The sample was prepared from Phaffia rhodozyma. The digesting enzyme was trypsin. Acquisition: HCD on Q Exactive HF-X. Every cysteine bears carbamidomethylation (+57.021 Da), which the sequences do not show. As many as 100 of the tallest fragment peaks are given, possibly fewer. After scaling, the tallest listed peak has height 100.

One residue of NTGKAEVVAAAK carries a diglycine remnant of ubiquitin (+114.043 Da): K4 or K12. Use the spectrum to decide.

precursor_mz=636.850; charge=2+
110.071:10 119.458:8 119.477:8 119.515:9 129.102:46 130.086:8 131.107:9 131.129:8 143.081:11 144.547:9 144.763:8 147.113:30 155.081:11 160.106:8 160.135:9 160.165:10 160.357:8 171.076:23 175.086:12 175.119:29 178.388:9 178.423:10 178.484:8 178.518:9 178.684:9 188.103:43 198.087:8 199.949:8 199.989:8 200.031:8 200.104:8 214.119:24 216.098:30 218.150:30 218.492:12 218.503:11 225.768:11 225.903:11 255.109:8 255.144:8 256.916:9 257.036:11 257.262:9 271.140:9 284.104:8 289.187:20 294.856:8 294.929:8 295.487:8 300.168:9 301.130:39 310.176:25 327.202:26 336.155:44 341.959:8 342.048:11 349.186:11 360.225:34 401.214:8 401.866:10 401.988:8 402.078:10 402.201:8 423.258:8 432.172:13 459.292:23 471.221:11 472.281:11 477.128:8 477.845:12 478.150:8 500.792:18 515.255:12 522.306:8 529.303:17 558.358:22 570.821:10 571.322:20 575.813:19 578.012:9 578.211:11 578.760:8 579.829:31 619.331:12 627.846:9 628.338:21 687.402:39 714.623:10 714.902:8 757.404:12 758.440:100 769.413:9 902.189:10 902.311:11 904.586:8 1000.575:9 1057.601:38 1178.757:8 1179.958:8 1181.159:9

For y4 at 360.225, y7 at 687.402 and y8 at 758.440, K4 gives a match and placement on K12 gives none. The site is K4, that is, NTGK[GG]AEVVAAAK.

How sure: almost certain
Assigned peaks:
ion	m/z
y8	758.440
y1-H2O	129.102
a2	188.103
y7	687.402
y10	1057.601
y4	360.225
y11 2+	579.829
y1	147.113
b2	216.098
y2	218.150
internal AAA	214.119
y5	459.292
y6	558.358
parent-NH3 2+	628.338
y3	289.187
y9 2+	500.792
y10 2+	529.303
b4	515.255
y11-H2O 2+	570.821
y9	1000.575
parent-H2O 2+	627.846
b3-H2O	255.109
y1-NH3	130.086
internal TGK[GG]	401.214
b2-H2O	198.087